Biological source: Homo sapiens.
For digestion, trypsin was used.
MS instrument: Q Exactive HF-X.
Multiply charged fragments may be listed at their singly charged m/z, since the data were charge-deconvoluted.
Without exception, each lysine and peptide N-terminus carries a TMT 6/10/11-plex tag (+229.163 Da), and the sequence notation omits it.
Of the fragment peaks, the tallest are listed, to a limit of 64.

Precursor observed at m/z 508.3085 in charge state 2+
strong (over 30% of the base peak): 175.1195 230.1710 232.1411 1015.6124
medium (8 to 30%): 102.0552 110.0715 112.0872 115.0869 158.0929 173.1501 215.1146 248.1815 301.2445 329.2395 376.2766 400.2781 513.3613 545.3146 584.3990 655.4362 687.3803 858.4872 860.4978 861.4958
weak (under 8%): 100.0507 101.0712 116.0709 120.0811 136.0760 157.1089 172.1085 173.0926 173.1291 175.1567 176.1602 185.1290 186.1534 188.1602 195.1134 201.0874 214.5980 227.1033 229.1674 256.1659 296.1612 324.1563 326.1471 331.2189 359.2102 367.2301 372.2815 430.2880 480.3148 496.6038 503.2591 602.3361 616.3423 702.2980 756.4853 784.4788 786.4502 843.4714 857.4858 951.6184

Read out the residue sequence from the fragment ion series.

With m/z 508.3085 and charge 2+, the precursor has a neutral mass of 1014.602 Da.

For the y series, read from the C-terminus and start from water plus a proton (19.018):
y1 175.1195: +156.1017 = R
y2 232.1411: +57.0216 = G
y? 503.2591: +271.1180 = a gap (could be D + R, in either order)
y? 616.3423: +113.0832 = L/I
y? 687.3803: +71.0380 = A
How far from the last y ion to MH+? 328.23 = V with the terminal +229.16

b series (read from the N-terminus; start 1.007, a proton):
b1 329.2395: +328.2322 = V with the terminal +229.16
b2 400.2781: +71.0386 = A
b3 513.3613: +113.0832 = L/I
b4 584.3990: +71.0377 = A
b5 655.4362: +71.0372 = A
b6 784.4788: +129.0426 = E
Subtracting water and the last b ion from MH+: 213.12 = a gap (could be G + R, or N + V, in either order)

matched_peptide = VALAAEGR; calculated_mass = 1014.602 Da. The steps do not tell L from I, so the letters chosen there are not shown by the ladders.

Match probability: 99%
Peaks accounted for: 102.06 (E immonium) | 112.09 (R-NH3 immonium) | 157.11 (y1-H2O) | 158.09 (y1-NH3) | 175.12 (y1) | 215.11 (y2-NH3) | 230.17 (whole tag) | 232.14 (y2) | 256.17 (int ALA) | 301.24 (a1) | 329.24 (b1) | 372.28 (a2) | 400.28 (b2) | 503.26 (y5) | 513.36 (b3) | 584.40 (b4) | 616.34 (y6) | 655.44 (b5) | 687.38 (y7) | 756.49 (a6) | 784.48 (b6) | 1015.61 (parent)